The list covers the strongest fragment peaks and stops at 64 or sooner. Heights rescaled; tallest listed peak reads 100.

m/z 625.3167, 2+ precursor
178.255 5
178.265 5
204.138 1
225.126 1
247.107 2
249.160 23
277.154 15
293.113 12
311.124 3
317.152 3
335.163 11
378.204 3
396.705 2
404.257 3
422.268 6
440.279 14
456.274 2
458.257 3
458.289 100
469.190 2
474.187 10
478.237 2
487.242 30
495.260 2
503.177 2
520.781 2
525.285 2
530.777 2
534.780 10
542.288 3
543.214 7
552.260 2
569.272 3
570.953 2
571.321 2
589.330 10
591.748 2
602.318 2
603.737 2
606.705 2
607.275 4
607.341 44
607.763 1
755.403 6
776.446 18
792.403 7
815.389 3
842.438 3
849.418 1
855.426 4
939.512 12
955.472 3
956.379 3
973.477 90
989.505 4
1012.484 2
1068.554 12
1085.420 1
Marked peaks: 249.160 is a2 | 277.154 is b2 | 293.113 is y2-H2O | 311.124 is y2 | 474.187 is y3 | 478.237 is y7-H2O++ | 487.242 is y7++ | 534.780 is b8++ | 776.446 is b6 | 792.403 is internal PRFVYE | 939.512 is b7 | 955.472 is y7-H2O | 973.477 is y7 | 1068.554 is b8
Putative peptide: YIPRFVYEY
Est. probability: 0.99
Formula: C63H84N12O15; Calculated monoisotopic mass: 1248.6179 Da; Precursor mass error: +0.7 ppm; Matched intensity: 46%; Bond coverage: 4 of 8; Protein match: Anoctamin-3 (ANO3, Q9BYT9); Order not fixed by the main ion series: Y1-I2, P3-V6

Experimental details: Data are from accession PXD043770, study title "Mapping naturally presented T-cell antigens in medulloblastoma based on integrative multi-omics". Source organism: Homo sapiens. Conditions of this sample: material: brain tumor tissue; clinical group: medulloblastoma; extract: HLA class I immunoprecipitation (W6/32). The peptides were measured without protease digestion. Instrument used: Orbitrap Fusion Lumos. Fragmentation used: CID.